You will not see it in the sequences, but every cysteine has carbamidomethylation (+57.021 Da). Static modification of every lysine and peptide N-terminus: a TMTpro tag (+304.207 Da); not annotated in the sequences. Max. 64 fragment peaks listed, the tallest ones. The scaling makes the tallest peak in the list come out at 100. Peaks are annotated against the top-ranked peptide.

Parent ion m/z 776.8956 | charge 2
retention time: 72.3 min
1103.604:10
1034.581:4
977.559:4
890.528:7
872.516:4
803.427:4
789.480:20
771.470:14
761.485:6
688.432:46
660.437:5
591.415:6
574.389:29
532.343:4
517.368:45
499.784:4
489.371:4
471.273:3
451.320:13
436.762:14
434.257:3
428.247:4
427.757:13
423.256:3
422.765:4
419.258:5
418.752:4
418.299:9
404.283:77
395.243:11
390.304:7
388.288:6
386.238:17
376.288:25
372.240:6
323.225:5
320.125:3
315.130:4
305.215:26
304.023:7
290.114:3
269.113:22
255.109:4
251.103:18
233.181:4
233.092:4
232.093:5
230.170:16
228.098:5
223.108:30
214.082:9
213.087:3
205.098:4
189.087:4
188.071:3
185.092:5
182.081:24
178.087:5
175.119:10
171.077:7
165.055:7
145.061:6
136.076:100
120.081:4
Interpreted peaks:
| m/z | ion |
|---|---|
| 136.076 | immonium Y |
| 145.061 | int. SG |
| 171.077 | int. TS-H2O |
| 182.081 | y(1) |
| 189.087 | int. TS |
| 214.082 | int. SGS-H2O |
| 232.093 | int. SGS |
| 251.103 | y(2)-H2O |
| 269.113 | y(2) |
| 305.215 | intact tag |
| 376.288 | a(1) |
| 404.283 | b(1) |
| 489.371 | a(2) |
| 517.368 | b(2) |
| 574.389 | b(3) |
| 660.437 | a(4) |
| 688.432 | b(4) |
| 761.485 | a(5) |
| 771.470 | b(5)-H2O |
| 789.480 | b(5) |
| 872.516 | b(6)-H2O |
| 890.528 | b(6) |
| 977.559 | b(7) |
| 1034.581 | b(8) |
| 1103.604 | b(9)-H2O |
Best hit: VIGNTTSGSYSY
Estimated confidence: 99%
Modified residues: only the fixed ones; Calculated mass: 1551.7741 Da; Precursor error: +1.6 ppm; Explained intensity: 66%; Cleavages seen: 10 of 11; Precursor neutral mass: 1551.777 Da

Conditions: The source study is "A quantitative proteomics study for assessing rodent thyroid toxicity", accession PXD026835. Species sampled: Rattus norvegicus. Sample details: strain: Wistar (RjHan:WI), male; material: liver; fraction: 1. The enzyme used for digestion was trypsin. Fragmentation by HCD; spectra measured on Q Exactive HF.